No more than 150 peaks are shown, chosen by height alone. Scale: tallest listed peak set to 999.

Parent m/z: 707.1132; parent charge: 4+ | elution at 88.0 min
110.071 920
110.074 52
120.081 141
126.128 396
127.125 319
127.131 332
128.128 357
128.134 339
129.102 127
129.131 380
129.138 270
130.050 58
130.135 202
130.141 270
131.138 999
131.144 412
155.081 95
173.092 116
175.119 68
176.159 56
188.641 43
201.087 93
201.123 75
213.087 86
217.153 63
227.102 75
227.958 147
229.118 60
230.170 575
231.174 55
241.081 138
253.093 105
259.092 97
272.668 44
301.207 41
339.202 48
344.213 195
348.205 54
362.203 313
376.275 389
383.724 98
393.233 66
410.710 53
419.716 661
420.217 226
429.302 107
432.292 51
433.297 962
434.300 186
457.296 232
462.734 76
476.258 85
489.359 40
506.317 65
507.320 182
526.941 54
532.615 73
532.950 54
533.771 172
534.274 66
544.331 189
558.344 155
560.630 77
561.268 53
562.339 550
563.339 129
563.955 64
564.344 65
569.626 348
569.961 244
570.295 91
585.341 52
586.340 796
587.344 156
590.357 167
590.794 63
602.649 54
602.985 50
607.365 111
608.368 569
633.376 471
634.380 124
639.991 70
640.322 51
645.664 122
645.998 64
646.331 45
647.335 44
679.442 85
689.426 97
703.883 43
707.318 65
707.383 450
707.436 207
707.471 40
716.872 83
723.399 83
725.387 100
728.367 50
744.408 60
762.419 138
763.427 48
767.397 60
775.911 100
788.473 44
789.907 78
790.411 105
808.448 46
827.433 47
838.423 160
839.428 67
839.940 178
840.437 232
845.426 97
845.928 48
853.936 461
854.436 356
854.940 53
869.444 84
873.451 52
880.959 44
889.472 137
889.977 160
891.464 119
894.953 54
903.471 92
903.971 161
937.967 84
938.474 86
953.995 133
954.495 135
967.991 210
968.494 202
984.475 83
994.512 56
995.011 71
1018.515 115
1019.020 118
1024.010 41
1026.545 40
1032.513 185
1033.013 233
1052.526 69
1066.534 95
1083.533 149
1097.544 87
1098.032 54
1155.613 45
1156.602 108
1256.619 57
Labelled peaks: 376.275 y1 | 188.641 y1++ | 433.297 y2 | 217.153 y2++ | 562.339 y3 | 633.376 y4 | 762.419 y5 | 891.464 y6 | 937.967 y14++ | 994.512 y15++ | 344.213 b1 | 457.296 b2 | 586.340 b3 | 723.399 b4 | 362.203 b4++ | 838.423 b5 | 419.716 b5++ | 476.258 b6++ | 1066.534 b7 | 533.771 b7++ | 590.794 b8++ | 725.387 b10++ | 789.907 b11++ | 526.941 b11+++ | 853.936 b12++ | 569.626 b12+++ | 903.471 b13++ | 602.649 b13+++ | 967.991 b14++ | 645.664 b14+++ | 1032.513 b15++ | 544.331 y3-H2O | 272.668 y3-H2O++ | 744.408 y5-H2O | 873.451 y6-H2O | 410.710 b5-H2O++ | 716.872 b10-NH3++ | 845.426 b12-NH3++ | 894.953 b13-NH3++ | 429.302 a2 | 558.344 a3 | 173.092 internal EA-CO | 201.087 internal EA | 201.123 internal DL-CO | 229.118 internal DL | 241.081 internal EE-H2O | 253.093 internal HD | 259.092 internal EE | 110.071 Imm-H | 230.170 whole tag | 126.128 reporter | 127.125 reporter | 127.131 reporter | 128.128 reporter | 128.134 reporter | 129.131 reporter | 129.138 reporter | 130.135 reporter | 130.141 reporter | 131.138 reporter | 131.144 reporter | 231.174 whole tag 13C | 420.217 b5++ 13C | 434.300 y2 13C | 534.274 b7++ 13C | 563.339 y3 13C | 564.344 y3 13C2 | 569.961 b12+++ 13C | 570.295 b12+++ 13C2 | 587.344 b3 13C | 602.985 b13+++ 13C | 634.380 y4 13C | 645.998 b14+++ 13C | 646.331 b14+++ 13C2 | 763.427 y5 13C | 790.411 b11++ 13C | 839.428 b5 13C | 845.928 b12-NH3++ 13C | 854.436 b12++ 13C | 854.940 b12++ 13C2 | 903.971 b13++ 13C | 938.474 y14++ 13C | 968.494 b14++ 13C | 995.011 y15++ 13C | 1033.013 b15++ 13C
Shortlist:
1) (+229.16)-NLEHDLDNLREQVEEEAEGK(+229.16) (confident)
Molecular formula: C113[13C]8H195N31[15N]2O44
Mass error: -0.3 ppm
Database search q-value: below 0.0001
Order not shown by the fragments: L9-R10

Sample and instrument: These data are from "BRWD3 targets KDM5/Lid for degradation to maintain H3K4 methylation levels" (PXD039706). Sample source (organism): Drosophila melanogaster. The sample: material: embryos; time: 18-24 h after egg laying; extract: anti-HA immunoprecipitation; mixed conditions: BRWD3-HA IP and Oregon-R control IP, 3 replicates each. Proteins were subjected to digestion with trypsin. How were the spectra acquired? On Orbitrap Fusion, using HCD.